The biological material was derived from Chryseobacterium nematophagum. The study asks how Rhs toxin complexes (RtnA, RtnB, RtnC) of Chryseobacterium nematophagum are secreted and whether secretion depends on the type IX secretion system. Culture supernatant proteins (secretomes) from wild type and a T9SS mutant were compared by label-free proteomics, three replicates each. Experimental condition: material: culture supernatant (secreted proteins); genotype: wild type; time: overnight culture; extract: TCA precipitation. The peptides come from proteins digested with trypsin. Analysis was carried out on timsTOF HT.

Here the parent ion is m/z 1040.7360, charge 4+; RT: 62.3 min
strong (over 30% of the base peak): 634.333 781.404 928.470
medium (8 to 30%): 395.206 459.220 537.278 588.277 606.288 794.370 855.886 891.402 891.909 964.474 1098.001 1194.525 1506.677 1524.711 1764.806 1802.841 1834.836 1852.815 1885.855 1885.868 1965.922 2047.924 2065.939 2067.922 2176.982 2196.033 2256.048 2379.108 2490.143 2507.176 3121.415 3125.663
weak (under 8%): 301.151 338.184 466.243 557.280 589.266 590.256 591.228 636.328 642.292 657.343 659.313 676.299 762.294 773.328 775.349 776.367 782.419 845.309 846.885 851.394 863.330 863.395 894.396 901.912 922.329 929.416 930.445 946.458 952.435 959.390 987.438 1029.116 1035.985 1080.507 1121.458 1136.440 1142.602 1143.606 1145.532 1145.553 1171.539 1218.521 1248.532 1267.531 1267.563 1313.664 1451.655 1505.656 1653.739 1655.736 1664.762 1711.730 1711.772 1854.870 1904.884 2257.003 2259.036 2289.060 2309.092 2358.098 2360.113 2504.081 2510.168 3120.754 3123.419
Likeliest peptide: SNVGTFSTGLDDPTNFGAALQYTC[Carbamidomethyl]TNNGNTLFFPAAGYR, probability 99%
Mods: carbamidomethylation on C24
Chemical formula: C183H267N49O61S
Calculated mass: 4158.9018 Da
Mass error: +3.2 ppm
Intensity explained: 58%
Backbone bonds with an ion: 23 of 38
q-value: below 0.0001
Protein match: Fibrobacter succinogenes major paralogous domain-containing protein (D1632_03365, A0A3M7LE72)
Measured neutral mass: 4158.915 Da
Interpreted peaks:
* 301.151 = b3
* 338.184 = y2
* 395.206 = y3
* 459.220 = b5
* 466.243 = y4
* 537.278 = y5
* 588.277 = b6-18
* 589.266 = b6-17
* 606.288 = b6
* 634.333 = y6
* 657.343 = y12^2
* 676.299 = b7-17
* 776.367 = b8-18
* 781.404 = y7
* 794.370 = b8
* 851.394 = b9
* 901.912 = y16^2
* 928.470 = y8
* 946.458 = b10-18
* 952.435 = y17^2
* 964.474 = b10
* 1098.001 = y19^2
* 1142.602 = y10
* 1143.606 = y10 isotope
* 1145.532 = y20-18^2
* 1194.525 = b12
* 1313.664 = y12
* 1506.677 = b15
* 1524.711 = y14-17
* 1653.739 = b16
* 1802.841 = y16
* 1834.836 = b19-18
* 1852.815 = b19
* 1885.868 = y17-18
* 1965.922 = b20
* 2176.982 = y19-18
* 2358.098 = b23
* 2379.108 = y21
* 2490.143 = y23-17
* 2507.176 = y23